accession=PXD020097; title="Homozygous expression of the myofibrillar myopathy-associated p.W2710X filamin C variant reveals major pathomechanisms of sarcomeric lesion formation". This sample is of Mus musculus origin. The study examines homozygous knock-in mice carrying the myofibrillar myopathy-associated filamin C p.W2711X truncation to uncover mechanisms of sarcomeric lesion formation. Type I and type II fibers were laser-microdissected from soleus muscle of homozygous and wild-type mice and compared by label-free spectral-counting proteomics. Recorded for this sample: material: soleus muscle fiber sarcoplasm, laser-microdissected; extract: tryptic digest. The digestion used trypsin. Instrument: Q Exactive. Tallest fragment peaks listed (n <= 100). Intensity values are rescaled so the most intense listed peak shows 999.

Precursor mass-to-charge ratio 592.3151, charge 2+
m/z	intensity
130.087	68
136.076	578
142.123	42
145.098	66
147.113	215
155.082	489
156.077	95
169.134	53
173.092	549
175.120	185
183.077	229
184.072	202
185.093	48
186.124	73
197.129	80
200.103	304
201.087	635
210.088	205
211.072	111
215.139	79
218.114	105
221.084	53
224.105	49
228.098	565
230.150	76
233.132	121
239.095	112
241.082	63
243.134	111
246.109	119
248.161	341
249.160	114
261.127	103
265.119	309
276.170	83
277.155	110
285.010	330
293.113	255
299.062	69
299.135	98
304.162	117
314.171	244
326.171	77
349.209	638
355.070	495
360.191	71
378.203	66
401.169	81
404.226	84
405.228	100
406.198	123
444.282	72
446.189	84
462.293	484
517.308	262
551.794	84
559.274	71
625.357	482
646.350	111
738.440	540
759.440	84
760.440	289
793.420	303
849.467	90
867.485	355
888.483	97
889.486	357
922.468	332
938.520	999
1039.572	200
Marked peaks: 147.113 [y1], 248.161 [y2], 349.209 [y3], 462.293 [y4], 625.357 [y5], 738.440 [y6], 867.485 [y7], 938.520 [y8], 1039.572 [y9], 246.109 [b2], 446.189 [b4], 559.274 [b5], 130.087 [y1-NH3], 230.150 [y2-H2O], 444.282 [y4-H2O], 849.467 [y7-H2O], 228.098 [b2-H2O], 299.135 [b3-H2O], 218.114 [a2], 145.098 [internal TA-CO], 155.082 [internal TA-H2O], 173.092 [internal TA], 183.077 [internal AE-H2O], 197.129 [internal LT-H2O], 201.087 [internal AE], 215.139 [internal LT], 243.134 [internal EL], 249.160 [internal LY-CO], 277.155 [internal LY], 314.171 [internal AEL], 360.191 [internal YLT-H2O], 378.203 [internal YLT], 406.198 [internal ELY], 136.076 [immonium Y]
ID: [Carbamidomethyl]-STAELYLTTK
Estimated confidence: fairly confident, 85%
Chemical formula: C52H86N12O19 | Monoisotopic mass: 1182.6132 Da | Mass error: +2.0 ppm | Cleavages seen: 9 of 9 | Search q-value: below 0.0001 | Protein match: Titin (Ttn, A2ASS6) | Location: 9805-9814 | Measured neutral mass: 1182.616 Da | Stretches of unproven order: none